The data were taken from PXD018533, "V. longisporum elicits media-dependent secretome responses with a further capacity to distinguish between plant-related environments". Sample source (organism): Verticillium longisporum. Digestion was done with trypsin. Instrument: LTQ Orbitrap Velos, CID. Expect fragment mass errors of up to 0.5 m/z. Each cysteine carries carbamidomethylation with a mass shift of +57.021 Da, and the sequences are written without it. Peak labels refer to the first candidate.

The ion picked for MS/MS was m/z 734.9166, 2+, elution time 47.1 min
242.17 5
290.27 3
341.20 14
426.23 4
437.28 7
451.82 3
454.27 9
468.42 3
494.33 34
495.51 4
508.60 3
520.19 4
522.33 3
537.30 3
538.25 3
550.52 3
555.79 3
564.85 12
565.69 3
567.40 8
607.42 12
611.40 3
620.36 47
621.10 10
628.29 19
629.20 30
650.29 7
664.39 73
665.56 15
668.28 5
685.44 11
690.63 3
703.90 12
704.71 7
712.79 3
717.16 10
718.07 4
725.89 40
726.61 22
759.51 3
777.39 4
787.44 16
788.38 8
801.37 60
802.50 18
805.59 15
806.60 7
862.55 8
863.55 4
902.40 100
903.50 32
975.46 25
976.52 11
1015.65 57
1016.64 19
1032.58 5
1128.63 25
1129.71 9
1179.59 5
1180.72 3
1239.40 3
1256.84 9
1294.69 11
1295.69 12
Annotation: 290.27: y2; 494.33: y4; 607.42: y5; 664.39: y6; 801.37: y7; 902.40: y8; 451.82: y8²⁺; 1015.65: y9; 1128.63: y10; 564.85: y10²⁺; 1256.84: y11; 629.20: y11²⁺; 685.44: y12²⁺; 341.20: b3; 454.27: b4; 567.40: b5; 668.28: b6; 805.59: b7; 862.55: b8; 975.46: b9; 1032.58: b10; 1179.59: b11; 1294.69: b12; 550.52: b5-NH3; 650.29: b6-H2O; 787.44: b7-H2O; 426.23: a4; 725.89: p-H2O²⁺; 495.51: y4+i; 665.56: y6+i; 788.38: b7-H2O+i; 802.50: y7+i; 806.60: b7+i; 863.55: b8+i; 903.50: y8+i; 976.52: b9+i; 1016.64: y9+i; 1129.71: y10+i; 1180.72: b11+i
Proposed peptides:
1. VLQILTHGIGFDR	99%
Mass error: -0.8 ppm
Bond coverage: 12 of 12
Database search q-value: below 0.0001
Stretches of unproven order: none